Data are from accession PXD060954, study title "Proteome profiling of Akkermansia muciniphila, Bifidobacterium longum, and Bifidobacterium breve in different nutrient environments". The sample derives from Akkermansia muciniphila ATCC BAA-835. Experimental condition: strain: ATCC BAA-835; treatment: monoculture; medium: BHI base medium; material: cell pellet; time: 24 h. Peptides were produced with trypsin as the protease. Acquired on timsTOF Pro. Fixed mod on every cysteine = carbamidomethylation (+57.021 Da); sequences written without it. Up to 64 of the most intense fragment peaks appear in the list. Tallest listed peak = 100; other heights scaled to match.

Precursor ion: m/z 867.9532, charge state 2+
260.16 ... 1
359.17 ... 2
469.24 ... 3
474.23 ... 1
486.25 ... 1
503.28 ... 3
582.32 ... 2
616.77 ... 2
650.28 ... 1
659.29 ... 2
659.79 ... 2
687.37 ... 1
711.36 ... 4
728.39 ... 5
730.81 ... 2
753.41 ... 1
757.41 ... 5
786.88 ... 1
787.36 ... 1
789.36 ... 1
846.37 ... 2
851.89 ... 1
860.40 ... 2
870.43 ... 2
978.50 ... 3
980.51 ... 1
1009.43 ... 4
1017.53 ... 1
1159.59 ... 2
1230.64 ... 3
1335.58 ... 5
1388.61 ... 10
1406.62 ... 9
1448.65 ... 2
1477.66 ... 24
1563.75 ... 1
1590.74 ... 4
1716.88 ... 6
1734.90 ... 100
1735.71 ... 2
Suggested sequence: KVVEETAPYAAAFKPN - 75%
Identified fragments: 753.41 -> b(14)^2, 757.41 -> b(7), 978.50 -> y(9), 1017.53 -> b(9), 1159.59 -> b(11), 1230.64 -> b(12), 1734.90 -> precursor